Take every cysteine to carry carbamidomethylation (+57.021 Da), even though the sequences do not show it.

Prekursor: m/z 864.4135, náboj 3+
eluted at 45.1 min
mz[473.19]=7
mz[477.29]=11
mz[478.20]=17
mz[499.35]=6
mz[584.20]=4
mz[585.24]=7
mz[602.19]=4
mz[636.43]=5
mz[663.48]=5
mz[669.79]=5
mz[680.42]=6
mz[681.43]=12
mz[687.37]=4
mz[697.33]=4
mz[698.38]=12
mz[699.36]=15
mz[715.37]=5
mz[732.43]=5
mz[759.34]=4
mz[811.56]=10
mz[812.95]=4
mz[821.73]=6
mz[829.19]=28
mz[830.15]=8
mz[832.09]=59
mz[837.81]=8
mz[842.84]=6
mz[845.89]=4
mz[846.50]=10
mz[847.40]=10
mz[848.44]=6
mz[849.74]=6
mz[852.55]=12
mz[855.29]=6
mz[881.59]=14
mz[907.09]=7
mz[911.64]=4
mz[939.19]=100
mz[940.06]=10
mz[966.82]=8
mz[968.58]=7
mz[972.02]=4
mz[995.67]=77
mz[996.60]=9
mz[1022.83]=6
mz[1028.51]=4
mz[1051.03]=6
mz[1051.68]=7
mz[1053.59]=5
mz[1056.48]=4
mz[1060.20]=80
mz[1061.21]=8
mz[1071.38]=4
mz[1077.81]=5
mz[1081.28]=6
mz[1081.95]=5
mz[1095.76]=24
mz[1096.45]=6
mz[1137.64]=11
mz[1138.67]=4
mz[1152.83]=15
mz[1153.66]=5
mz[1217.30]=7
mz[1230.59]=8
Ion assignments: 832.09 y14²⁺ | 881.59 y15²⁺ | 939.19 y16²⁺ | 995.67 y17²⁺ | 1060.20 y18²⁺ | 1095.76 y19²⁺ | 1152.83 y20²⁺ | 1217.30 y21²⁺ | 473.19 b5 | 602.19 b6 | 715.37 b7 | 584.20 b6-H2O | 585.24 b6-NH3 | 697.33 b7-H2O | 698.38 b7-NH3
Proposed peptides:
#1 ASENAEIDVPQAM(+15.99)VDTELDRMLK (likely)
#2 ASENAEIDVPQAMVDTELDRM(+15.99)LK (unlikely)
Too few site-determining ions to place the modification firmly.
Protein: Trigger factor (tig, P80698) | Residues: 296-318

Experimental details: Origin (species): Bacillus subtilis subsp. subtilis str. 168. The proteins had been digested by trypsin. Fragmentation by CID. The fragment scans are low resolution (about ±0.5 m/z).